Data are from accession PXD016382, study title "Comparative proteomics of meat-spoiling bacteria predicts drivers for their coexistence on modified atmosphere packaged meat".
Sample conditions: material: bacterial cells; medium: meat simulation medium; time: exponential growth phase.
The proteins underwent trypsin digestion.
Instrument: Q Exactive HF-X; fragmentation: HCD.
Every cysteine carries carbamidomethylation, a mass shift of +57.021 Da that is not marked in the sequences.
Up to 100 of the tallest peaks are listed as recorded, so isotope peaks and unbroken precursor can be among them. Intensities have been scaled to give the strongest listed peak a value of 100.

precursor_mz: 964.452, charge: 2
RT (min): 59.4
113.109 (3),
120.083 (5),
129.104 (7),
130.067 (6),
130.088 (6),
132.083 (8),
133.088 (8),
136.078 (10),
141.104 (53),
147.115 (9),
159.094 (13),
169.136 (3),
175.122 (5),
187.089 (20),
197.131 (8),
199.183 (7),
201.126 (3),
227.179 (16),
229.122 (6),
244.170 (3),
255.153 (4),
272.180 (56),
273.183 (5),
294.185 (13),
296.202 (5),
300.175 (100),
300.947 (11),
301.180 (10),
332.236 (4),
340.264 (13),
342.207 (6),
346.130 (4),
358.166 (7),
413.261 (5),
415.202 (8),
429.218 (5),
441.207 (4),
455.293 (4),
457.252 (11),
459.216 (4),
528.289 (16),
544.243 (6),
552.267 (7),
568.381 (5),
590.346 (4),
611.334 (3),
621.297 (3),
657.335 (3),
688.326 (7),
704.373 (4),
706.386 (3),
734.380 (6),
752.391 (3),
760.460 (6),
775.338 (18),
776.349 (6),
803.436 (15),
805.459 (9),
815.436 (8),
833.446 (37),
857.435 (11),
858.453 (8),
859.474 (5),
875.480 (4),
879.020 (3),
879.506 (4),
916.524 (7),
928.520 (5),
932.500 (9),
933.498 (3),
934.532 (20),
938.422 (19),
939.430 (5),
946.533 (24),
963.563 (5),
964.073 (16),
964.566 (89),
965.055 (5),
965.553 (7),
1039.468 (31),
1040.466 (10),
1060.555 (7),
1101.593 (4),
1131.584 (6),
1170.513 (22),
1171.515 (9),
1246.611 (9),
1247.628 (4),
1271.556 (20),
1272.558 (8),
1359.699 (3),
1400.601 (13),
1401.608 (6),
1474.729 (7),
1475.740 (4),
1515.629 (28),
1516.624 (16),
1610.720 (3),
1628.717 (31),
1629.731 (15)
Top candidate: LWLDETMTYSCAYFK, secure
Theoretical neutral mass: 1926.8532 Da | Protein: Class I SAM-dependent methyltransferase (CKN69_03590, A0A2R7ZTL5) | Protein positions: 125-139 | Protein's organism: Carnobacterium divergens | Neutral mass: 1926.889 Da
Fragment annotation: 300.175: b2, 272.180: a2, 1628.717: y13, 1039.468: y8, 1515.629: y12, 1170.513: y9, 1271.556: y10, 938.422: y7, 528.289: b4, 1516.624: y12+i, 1629.731: y13+i, 159.094: Imm-W, 1400.601: b11, 294.185: y2, 457.252: y3, 136.078: Imm-Y, 1040.466: y8+i, 301.180: b2+i, 1171.515: y9+i, 147.115: y1, 1272.558: y10+i, 415.202: int(WLD), 129.104: y1-H2O, 358.166: int(LDE), 688.326: y5, 1401.608: b11+i, 229.122: int(LD), 130.088: y1-NH3, 939.430: y7+i, 120.083: Imm-F, 413.261: b3, 273.183: a2+i, 459.216: int(LDET), 346.130: int(DET), 1610.720: y13-H2O, 657.335: b5, 201.126: int(LD-CO)